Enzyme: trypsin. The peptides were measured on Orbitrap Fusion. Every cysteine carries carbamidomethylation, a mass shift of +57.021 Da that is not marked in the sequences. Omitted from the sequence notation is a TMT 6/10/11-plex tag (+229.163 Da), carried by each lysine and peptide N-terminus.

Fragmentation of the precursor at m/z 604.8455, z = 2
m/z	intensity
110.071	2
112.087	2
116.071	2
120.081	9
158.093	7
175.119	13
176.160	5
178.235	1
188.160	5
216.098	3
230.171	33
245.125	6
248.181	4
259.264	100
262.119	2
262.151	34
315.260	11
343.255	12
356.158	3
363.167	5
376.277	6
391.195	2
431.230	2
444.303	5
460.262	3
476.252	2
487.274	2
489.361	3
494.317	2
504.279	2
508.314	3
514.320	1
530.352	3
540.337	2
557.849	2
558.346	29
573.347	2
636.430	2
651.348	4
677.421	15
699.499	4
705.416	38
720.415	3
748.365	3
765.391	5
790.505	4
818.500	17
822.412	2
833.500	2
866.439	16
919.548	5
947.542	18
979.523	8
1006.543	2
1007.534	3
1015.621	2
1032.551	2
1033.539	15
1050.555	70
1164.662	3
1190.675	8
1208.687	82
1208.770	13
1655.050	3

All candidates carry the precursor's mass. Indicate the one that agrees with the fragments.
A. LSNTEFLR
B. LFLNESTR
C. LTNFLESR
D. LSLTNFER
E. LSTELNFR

Choice C, LTNFLESR. Series b and y, matched ions: 3 for A, 3 for B, 13 for C, 3 for D and 3 for E.

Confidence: secure
Annotated peaks: immonium R-NH3 at 112.087, immonium F at 120.081, y1-NH3 at 158.093, y1 at 175.119, intact tag at 230.171, y2-NH3 at 245.125, y2 at 262.151, a1 at 315.260, b1 at 343.255, internal-TNF at 363.167, y3 at 391.195, b2 at 444.303, internal-TNFL at 476.252, y4 at 504.279, a3 at 530.352, b3-H2O at 540.337, b3 at 558.346, y5 at 651.348, a4 at 677.421, b4 at 705.416, y6-NH3 at 748.365, y6 at 765.391, a5 at 790.505, b5 at 818.500, y7 at 866.439, a6 at 919.548, b6 at 947.542, prec at 1208.687